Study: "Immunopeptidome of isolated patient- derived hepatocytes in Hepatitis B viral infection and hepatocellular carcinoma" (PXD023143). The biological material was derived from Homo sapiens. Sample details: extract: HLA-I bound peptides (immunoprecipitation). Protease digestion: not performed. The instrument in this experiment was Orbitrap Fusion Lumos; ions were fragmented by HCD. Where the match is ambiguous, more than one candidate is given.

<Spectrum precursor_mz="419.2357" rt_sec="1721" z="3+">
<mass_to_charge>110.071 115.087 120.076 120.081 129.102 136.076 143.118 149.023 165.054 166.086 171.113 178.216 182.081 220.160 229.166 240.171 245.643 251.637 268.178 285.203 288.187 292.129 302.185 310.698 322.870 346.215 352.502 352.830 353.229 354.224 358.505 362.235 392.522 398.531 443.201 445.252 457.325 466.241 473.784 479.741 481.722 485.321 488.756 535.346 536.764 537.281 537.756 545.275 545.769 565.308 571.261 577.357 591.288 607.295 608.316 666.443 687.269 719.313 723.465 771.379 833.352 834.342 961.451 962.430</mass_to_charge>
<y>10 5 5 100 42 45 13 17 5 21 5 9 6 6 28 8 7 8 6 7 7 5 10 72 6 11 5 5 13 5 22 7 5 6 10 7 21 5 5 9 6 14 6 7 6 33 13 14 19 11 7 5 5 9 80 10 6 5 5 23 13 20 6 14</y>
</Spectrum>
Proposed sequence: RKSLYAARQY
Estimated probability: 99%
Modified residues: none | Elemental formula: C56H90N18O15 | Monoisotopic mass: 1254.6833 Da | Explained intensity: 28% | Backbone bonds with an ion: 7 of 9 | Measured neutral mass: 1254.685 Da | Residues whose order the peaks leave open: R1-K2, S3-L4
Annotation:
y1	182.081
y3	466.241
y4	537.281
y5	608.316
y6	771.379
b2	285.203
b4	485.321
b8(2+)	473.784
y2-18	292.129
y5-17	591.288
b2-17	268.178
b3-18	354.224
a4	457.325
immonium Y	136.076